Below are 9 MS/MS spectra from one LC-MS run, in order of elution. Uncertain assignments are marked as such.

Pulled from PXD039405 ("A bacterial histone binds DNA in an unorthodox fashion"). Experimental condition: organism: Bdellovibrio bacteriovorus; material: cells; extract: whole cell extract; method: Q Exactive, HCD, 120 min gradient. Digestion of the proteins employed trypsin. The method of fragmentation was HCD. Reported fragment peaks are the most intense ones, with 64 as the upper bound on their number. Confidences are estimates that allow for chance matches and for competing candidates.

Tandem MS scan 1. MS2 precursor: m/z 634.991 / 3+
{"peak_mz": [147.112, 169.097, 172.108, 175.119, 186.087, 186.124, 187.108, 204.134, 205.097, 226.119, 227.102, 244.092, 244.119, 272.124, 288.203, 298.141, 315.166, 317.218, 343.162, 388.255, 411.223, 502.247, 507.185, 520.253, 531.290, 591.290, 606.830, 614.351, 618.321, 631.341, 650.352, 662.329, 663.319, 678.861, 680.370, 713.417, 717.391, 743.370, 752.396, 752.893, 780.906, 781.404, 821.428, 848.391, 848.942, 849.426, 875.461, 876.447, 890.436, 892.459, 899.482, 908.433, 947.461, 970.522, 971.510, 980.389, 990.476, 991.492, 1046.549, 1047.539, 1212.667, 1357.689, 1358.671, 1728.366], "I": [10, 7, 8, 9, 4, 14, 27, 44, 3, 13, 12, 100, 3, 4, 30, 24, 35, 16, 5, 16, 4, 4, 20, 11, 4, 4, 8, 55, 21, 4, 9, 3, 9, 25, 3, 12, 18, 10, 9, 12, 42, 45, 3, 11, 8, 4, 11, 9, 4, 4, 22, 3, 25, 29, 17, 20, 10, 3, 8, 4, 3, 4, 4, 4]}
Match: AGDVGFGSGK[Carbamidomethyl]AGEVPEAIGK [75%]; else another sequence or form [25%]
Fragment matches: 147.11 = y1 | 204.13 = y2 | 317.22 = y3 | 388.26 = y4 | 614.35 = y6 | 713.42 = y7 | 899.48 = y9 | 970.52 = y10 | 1212.67 = y12 | 606.83 = y12^2 | 650.35 = y13^2 | 678.86 = y14^2 | 752.40 = y15^2 | 780.91 = y16^2 | 244.09 = b3 | 343.16 = b4 | 186.12 = y2-H2O | 187.11 = y2-NH3 | 821.43 = y17-H2O^2 | 315.17 = a4 | 205.10 = int. GF | 227.10 = int. PE | 272.12 = int. GDV | 298.14 = int. PEA | 411.22 = int. PEAI | 752.89 = y15^2 M+1 | 781.40 = y16^2 M+1

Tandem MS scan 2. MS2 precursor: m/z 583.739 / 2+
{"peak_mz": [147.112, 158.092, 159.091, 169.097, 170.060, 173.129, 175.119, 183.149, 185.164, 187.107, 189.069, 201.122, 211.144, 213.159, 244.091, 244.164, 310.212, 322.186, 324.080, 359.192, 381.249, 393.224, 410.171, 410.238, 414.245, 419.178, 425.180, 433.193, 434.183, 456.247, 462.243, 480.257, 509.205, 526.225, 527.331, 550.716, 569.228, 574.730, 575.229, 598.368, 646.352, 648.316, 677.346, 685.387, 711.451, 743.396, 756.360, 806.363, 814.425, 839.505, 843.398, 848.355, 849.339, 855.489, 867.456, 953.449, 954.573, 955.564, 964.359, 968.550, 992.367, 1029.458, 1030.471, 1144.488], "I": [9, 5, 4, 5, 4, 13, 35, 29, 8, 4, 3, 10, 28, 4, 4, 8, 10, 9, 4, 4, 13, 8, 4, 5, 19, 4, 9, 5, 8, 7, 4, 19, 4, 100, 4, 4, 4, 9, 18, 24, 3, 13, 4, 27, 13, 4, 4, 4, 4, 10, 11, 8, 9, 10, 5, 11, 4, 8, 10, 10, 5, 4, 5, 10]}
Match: DGESFESAFR + a sodium ion in place of a proton (+21.982 Da) (site open) [90%]
Fragment matches: 175.12 = y1 | 322.19 = y2 | 393.22 = y3 | 480.26 = y4 | 756.36 = y6 | 843.40 = y7 | 1029.46 = y9 | 324.08 = b3 | 992.37 = b9 | 158.09 = y1-NH3 | 462.24 = y4-H2O | 964.36 = a9 | 574.73 = precursor-H2O^2 | 575.23 = precursor-NH3^2

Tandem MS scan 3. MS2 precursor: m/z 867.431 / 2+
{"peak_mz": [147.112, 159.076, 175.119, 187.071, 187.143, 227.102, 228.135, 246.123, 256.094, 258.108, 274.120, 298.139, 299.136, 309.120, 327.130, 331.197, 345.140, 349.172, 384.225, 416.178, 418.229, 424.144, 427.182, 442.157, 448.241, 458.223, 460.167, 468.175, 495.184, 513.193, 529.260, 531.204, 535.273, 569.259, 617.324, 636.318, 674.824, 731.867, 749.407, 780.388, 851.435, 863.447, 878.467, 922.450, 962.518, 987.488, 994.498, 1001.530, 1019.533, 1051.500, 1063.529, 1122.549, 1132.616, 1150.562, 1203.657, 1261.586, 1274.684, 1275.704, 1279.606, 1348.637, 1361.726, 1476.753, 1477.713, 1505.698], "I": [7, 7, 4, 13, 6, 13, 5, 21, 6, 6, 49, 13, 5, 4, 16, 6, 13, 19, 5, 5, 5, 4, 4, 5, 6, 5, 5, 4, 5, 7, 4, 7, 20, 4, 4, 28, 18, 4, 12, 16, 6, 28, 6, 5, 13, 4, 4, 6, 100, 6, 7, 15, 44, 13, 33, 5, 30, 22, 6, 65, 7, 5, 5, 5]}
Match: ADAN[Deamidated]SAALGVNLTSVSDK [99%]
Fragment matches: 147.11 = y1 | 349.17 = y3 | 448.24 = y4 | 535.27 = y5 | 636.32 = y6 | 749.41 = y7 | 863.45 = y8 | 962.52 = y9 | 1019.53 = y10 | 1132.62 = y11 | 1203.66 = y12 | 1274.68 = y13 | 1361.73 = y14 | 1476.75 = y15 | 187.07 = b2 | 258.11 = b3 | 460.17 = b5 | 531.20 = b6 | 1001.53 = y10-H2O | 442.16 = b5-H2O | 513.19 = b6-H2O | 159.08 = a2 | 228.14 = int. NL | 345.14 = int. AN[Deamidated]SA | 384.23 = int. LGVN

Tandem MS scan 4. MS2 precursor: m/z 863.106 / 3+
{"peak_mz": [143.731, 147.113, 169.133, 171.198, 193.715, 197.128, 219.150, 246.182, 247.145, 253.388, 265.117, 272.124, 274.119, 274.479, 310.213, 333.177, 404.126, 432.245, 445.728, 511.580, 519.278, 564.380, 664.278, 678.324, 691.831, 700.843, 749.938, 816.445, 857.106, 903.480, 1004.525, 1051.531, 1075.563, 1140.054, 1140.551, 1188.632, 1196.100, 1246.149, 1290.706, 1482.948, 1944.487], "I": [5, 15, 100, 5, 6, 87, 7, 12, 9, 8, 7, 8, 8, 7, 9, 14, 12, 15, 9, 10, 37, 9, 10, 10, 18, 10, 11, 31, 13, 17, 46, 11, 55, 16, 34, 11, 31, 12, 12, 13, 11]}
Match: PVIC[Carbamidomethyl]QDFITSHTIATSPTVSVGEK [90%]
Fragment matches: 147.11 = y1 | 333.18 = y3 | 432.25 = y4 | 519.28 = y5 | 816.45 = y8 | 903.48 = y9 | 1004.53 = y10 | 1075.56 = y11 | 1196.10 = y22^2 | 197.13 = b2 | 310.21 = b3 | 691.83 = b12-NH3^2 | 169.13 = a2 | 857.11 = precursor-H2O^3 | 404.13 = int. C[Carbamidomethyl]QD

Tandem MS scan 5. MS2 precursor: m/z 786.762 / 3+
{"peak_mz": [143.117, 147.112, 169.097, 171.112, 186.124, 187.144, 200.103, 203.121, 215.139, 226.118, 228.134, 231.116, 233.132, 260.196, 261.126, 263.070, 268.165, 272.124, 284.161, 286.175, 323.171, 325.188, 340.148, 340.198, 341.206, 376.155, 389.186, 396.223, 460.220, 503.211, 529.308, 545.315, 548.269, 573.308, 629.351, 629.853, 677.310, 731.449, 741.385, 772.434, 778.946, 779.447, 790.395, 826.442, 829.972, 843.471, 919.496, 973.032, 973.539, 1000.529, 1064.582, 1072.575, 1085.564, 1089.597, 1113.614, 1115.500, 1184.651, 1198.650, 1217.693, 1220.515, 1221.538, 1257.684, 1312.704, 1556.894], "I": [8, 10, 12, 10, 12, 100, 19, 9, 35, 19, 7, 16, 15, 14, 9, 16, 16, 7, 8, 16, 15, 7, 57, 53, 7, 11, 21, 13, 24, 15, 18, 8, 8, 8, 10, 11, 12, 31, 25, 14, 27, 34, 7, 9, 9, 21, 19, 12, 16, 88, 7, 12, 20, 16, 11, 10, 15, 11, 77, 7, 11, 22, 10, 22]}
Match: TIAQTDATPGK[Carbamidomethyl]PFIEPQFVLK [40%]; else another sequence or form [60%]
Fragment matches: 147.11 = y1 | 260.20 = y2 | 731.45 = y6 | 1217.69 = y10 | 1556.89 = y13 | 778.95 = y13^2 | 973.03 = y17^2 | 1072.58 = y19^2 | 215.14 = b2 | 286.18 = b3 | 1000.53 = b18^2 | 843.47 = y7-NH3 | 268.17 = b3-H2O | 396.22 = b4-H2O | 741.39 = b14-NH3^2 | 187.14 = a2 | 200.10 = int. AQ | 226.12 = int. PQ | 340.20 = int. PGK[Carbamidomethyl] | 779.45 = y13^2 M+1 | 973.54 = y17^2 M+1

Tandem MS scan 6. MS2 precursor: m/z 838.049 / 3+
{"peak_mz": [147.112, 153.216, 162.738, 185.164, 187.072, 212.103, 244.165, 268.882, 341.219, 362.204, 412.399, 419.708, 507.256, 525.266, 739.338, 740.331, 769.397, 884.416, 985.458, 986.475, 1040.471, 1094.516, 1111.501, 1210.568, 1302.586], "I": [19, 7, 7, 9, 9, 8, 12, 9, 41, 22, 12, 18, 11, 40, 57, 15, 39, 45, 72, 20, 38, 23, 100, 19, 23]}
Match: HTSINGEVSDAVGEMTN[Deamidated]MIYGSAK [90%]
Fragment matches: 147.11 = y1 | 362.20 = y4 | 525.27 = y5 | 769.40 = y7 | 884.42 = y8 | 985.46 = y9 | 1302.59 = y12 | 739.34 = b7 | 419.71 = b8^2 | 1040.47 = b10 | 1111.50 = b11 | 1210.57 = b12 | 507.26 = y5-H2O | 187.07 = int. GE

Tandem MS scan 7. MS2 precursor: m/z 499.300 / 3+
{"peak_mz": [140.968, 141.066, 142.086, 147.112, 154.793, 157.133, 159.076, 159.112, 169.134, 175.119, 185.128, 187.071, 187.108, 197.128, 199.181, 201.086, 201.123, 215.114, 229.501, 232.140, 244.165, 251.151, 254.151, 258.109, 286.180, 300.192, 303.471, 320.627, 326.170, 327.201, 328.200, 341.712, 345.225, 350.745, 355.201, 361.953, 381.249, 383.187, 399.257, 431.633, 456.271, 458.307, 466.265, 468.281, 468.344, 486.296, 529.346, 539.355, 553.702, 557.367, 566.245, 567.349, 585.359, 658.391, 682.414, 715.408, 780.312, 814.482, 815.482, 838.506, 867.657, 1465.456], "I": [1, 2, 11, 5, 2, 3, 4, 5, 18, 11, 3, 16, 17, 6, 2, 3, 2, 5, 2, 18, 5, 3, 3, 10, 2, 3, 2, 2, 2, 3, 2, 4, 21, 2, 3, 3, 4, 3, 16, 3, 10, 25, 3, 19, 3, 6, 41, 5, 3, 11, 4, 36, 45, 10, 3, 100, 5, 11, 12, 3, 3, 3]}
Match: K[Carboxymethyl]IVSVPVGEALLGR [75%]; else another sequence or form [25%]
Fragment matches: 175.12 = y1 | 232.14 = y2 | 345.23 = y3 | 458.31 = y4 | 529.35 = y5 | 658.39 = y6 | 715.41 = y7 | 814.48 = y8 | 456.27 = y9^2 | 300.19 = b2 | 399.26 = b3 | 486.30 = b4 | 585.36 = b5 | 682.41 = b6 | 341.71 = b6^2 | 838.51 = b8 | 215.11 = y2-NH3 | 328.20 = y3-NH3 | 142.09 = b2-NH3^2 | 381.25 = b3-H2O | 468.28 = b4-H2O | 567.35 = b5-H2O | 159.11 = a1 | 557.37 = a5 | 157.13 = int. AL-CO | 159.08 = int. GE-CO | 169.13 = int. VP-CO | 185.13 = int. AL | 187.07 = int. GE | 187.11 = int. VS | 197.13 = int. VP | 201.09 = int. EA | 254.15 = int. PVG | 258.11 = int. GEA

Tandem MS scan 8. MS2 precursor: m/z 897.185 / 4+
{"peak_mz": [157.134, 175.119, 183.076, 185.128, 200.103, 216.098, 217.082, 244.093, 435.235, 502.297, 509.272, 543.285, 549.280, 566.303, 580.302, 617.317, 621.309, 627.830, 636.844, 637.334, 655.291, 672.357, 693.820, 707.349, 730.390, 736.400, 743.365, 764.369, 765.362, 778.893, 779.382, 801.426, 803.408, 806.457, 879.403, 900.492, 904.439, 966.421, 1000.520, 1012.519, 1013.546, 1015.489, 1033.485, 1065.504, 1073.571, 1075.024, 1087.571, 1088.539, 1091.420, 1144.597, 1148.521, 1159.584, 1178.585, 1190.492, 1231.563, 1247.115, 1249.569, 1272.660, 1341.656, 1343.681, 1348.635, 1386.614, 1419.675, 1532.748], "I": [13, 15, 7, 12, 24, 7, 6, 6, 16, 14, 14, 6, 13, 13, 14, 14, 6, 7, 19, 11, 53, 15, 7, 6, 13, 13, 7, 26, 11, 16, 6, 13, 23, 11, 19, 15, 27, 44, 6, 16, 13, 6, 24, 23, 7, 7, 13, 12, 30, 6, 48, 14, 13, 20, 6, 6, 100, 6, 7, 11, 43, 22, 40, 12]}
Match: GLRPPVGEVYDATEAAN[Deamidated]GELGFYLVSDGSANPYR [35%]; else another sequence or form [65%]
Fragment matches: 175.12 = y1 | 435.24 = y3 | 549.28 = y4 | 707.35 = y6 | 764.37 = y7 | 879.40 = y8 | 966.42 = y9 | 1065.50 = y10 | 1178.59 = y11 | 1341.66 = y12 | 806.46 = b8 | 627.83 = b12^2

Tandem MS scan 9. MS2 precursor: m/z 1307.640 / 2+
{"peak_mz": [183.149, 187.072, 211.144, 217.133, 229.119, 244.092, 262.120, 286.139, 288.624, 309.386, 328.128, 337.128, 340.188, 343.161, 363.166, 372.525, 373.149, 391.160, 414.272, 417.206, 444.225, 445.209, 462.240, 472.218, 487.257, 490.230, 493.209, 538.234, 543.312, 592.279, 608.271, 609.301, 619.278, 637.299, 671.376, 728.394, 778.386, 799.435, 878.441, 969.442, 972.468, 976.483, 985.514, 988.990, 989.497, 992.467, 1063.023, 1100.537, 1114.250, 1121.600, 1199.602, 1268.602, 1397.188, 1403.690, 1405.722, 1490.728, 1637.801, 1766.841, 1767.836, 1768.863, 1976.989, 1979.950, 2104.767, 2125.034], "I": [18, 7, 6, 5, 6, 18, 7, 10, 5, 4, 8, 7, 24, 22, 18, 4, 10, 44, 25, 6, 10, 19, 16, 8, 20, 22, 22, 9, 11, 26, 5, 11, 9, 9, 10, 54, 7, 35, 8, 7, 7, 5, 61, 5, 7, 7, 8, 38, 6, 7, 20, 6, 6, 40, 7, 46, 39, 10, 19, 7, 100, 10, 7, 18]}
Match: FGGEVFPLEFSGFVDWAGQEGPLK with an M+1 precursor [99%]
Fragment matches: 414.27 = y4 | 543.31 = y5 | 671.38 = y6 | 728.39 = y7 | 799.44 = y8 | 985.51 = y9 | 1100.54 = y10 | 1199.60 = y11 | 1403.69 = y13 | 1490.73 = y14 | 1637.80 = y15 | 1766.84 = y16 | 1976.99 = y18 | 988.99 = y18^2 | 262.12 = b3 | 391.16 = b4 | 490.23 = b5 | 637.30 = b6 | 976.48 = b9 | 373.15 = b4-H2O | 472.22 = b5-H2O | 619.28 = b6-H2O | 363.17 = a4 | 609.30 = a6 | 183.15 = int. PL-CO | 187.07 = int. GE | 211.14 = int. PL | 229.12 = int. EV | 244.09 = int. GGE | 286.14 = int. GEV | 340.19 = int. PLE | 343.16 = int. GGEV | 487.26 = int. FPLE | 989.50 = y18^2 M+1 | 1767.84 = y16 M+1